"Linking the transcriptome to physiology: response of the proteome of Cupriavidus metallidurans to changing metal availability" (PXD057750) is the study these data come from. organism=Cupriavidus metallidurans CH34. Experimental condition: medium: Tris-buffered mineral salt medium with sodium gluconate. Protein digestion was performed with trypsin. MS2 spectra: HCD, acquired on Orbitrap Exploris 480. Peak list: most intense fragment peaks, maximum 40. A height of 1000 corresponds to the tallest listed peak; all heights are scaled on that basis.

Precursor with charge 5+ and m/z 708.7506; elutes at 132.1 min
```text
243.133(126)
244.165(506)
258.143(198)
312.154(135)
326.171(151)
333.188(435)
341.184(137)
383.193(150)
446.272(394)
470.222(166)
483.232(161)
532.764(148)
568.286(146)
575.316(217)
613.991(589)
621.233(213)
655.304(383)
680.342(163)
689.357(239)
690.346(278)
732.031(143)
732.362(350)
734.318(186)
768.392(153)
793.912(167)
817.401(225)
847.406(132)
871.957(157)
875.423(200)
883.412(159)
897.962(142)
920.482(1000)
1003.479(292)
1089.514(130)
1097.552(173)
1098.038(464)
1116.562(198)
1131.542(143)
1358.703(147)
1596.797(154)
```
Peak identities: internal SLG at 258.143, internal PVE at 326.171, y3 at 333.188, y4 at 446.272, y5 at 575.316, b5 at 621.233, y6 at 689.357, y20^3+ at 732.031, y20^3+ isotope at 732.362, b6 at 734.318, y7 at 817.401, b7 at 847.406, y20^2+ at 1097.552, y29^2+ at 1596.797
Peptide candidates:
* SEMC(+57.02)LILESLGIPVEVHHHEVAGQGQNEIGTR 90%
Modifications: carbamidomethylation on C4; Mass error: -3.7 ppm; Intensity explained: 33%; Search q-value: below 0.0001; Protein: Glutamine synthetase (glnA, Q1LLN5); Position in protein: 196-227; Species: Cupriavidus metallidurans; Residues whose order the peaks leave open: S1-M3, C4-L5, E8-I12, P13-G25, G30-R32